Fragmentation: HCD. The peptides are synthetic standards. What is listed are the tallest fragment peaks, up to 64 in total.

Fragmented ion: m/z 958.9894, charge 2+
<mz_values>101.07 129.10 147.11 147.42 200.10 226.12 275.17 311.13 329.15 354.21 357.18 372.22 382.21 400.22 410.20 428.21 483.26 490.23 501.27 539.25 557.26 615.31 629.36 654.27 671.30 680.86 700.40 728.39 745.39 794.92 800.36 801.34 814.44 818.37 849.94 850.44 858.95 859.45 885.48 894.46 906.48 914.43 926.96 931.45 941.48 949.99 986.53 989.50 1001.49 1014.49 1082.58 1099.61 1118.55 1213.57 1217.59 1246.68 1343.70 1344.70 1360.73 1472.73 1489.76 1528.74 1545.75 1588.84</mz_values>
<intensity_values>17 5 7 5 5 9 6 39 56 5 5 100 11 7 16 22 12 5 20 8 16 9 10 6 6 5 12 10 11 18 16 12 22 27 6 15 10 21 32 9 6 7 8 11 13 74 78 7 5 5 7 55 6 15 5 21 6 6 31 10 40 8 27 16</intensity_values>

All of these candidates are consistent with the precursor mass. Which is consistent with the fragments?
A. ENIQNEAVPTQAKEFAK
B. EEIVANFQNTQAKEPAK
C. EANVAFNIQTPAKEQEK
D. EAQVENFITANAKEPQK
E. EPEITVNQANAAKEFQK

EAQVENFITANAKEPQK, listed as D. Matches (b and y ions) = 3 for A, 4 for B, 3 for C, 27 for D and 3 for E.

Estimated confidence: confident
Labelled peaks:
Imm-Q	101.07
y1-18	129.10
y1	147.11
internal AQ	200.10
internal PQ	226.12
y2	275.17
b3-18	311.13
b3	329.15
y3-18	354.21
internal QVE	357.18
y3	372.22
a4	400.22
b4-18	410.20
b4	428.21
y4-18	483.26
internal VENF	490.23
y4	501.27
b5-18	539.25
b5	557.26
y5	629.36
b6-17	654.27
b6	671.30
y12(2+)	680.86
y6	700.40
y13(2+)	745.39
y14(2+)	794.92
b7-18	800.36
b7-17	801.34
y7	814.44
b7	818.37
y15-18(2+)	849.94
y15-17(2+)	850.44
y15(2+)	858.95
y8	885.48
y16(2+)	894.46
b8-17	914.43
b8	931.45
precursor-18(2+)	949.99
y9	986.53
b9-18	1014.49
y10-17	1082.58
y10	1099.61
b11	1217.59
y11	1246.68
y12-17	1343.70
y12-17 M+1	1344.70
y12	1360.73
y13-17	1472.73
y13	1489.76
b14	1545.75
y14	1588.84